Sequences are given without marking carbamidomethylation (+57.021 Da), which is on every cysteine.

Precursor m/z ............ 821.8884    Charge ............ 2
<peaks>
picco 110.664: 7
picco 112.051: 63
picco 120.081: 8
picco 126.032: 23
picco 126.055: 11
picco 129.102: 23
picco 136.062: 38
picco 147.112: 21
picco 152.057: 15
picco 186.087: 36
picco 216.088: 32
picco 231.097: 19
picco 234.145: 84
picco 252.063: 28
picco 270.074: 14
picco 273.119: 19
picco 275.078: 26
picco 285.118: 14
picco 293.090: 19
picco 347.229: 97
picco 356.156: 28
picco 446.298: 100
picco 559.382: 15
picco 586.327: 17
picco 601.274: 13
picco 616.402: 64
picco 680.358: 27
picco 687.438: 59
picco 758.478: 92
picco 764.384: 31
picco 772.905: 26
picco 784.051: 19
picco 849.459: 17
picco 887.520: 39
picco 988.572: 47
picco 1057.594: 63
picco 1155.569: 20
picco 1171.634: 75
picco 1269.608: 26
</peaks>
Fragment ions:
147.112: y1
234.145: y2
347.229: y3
446.298: y4
559.382: y5
616.402: y6
687.438: y7
758.478: y8
887.520: y9
988.572: y10
1155.569: y11
1269.608: y12
186.087: b2
273.119: b3
129.102: y1-H2O
1057.594: y11-H3PO4
1171.634: y12-H3PO4
680.358: y14-H3PO4++
356.156: b4-H2O
772.905: p-H3PO4++
231.097: int(TE)
Candidates:
  ANSTNS[Phospho]TEAAGIVLSK (0.98)
Modified residues: phosphorylation on S6 | Calculated monoisotopic mass: 1641.7611 Da | Mass error: +0.7 ppm | Share of listed intensity explained: 71% | Species: Exaiptasia diaphana

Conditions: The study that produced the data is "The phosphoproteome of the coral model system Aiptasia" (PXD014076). The biological material was derived from Exaiptasia diaphana. Phosphoproteomics of the sea anemone Aiptasia comparing aposymbiotic (symbiont-free) and symbiotic anemones. Sample conditions: material: whole anemones; extract: TiO2 phosphopeptide enrichment after high pH fractionation. The protein sample was treated with trypsin for digestion. Fragments with a clear isotope pattern were recalculated as singly charged ions.